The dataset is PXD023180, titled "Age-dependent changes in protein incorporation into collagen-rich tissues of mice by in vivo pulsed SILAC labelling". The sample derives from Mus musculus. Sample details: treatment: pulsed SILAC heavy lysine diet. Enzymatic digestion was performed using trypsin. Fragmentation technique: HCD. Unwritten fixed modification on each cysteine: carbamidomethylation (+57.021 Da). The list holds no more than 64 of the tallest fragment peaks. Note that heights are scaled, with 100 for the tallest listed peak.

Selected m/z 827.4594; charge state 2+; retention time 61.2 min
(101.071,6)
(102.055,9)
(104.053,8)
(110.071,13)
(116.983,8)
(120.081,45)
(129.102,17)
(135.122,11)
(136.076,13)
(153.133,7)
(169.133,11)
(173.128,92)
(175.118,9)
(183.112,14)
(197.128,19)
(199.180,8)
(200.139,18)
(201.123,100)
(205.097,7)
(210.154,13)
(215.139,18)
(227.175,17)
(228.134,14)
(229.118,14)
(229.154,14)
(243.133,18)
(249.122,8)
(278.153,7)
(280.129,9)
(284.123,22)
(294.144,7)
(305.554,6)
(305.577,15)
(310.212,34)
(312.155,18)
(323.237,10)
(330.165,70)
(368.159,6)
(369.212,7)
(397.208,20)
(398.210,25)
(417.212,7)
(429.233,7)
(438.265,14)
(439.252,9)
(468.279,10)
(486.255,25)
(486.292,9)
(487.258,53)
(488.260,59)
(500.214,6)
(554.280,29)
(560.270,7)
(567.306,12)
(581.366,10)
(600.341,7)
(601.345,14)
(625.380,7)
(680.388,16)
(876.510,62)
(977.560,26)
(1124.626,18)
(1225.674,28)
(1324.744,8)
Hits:
* SLEVTFTPVIEDIGK(+6)	0.99
Elemental formula: C69[13C]6H122N16O25
Theoretical neutral mass: 1652.8968 Da
Precursor error: +4.5 ppm
Intensity explained: 60%
Bond coverage: 12 of 14
Residues the ladder does not order: S1-L2, P8-V9
Assigned peaks: y1 at 153.133, y2 at 210.154, y3 at 323.237, y4 at 438.265, y5 at 567.306, y6 at 680.388, y8 at 876.510, y9 at 977.560, y10 at 1124.626, y11 at 1225.674, y12 at 1324.744, b2 at 201.123, b3 at 330.165, b4 at 429.233, y1-18 at 135.122, b2-18 at 183.112, b3-18 at 312.155, a2 at 173.128, PV-28 internal at 169.133, PV internal at 197.128, LE-28 internal at 215.139, EV internal at 229.118, LE internal at 243.133, TF internal at 249.122, PVI internal at 310.212, PVIE internal at 439.252, PVIED internal at 554.280, E immonium at 102.055, F immonium at 120.081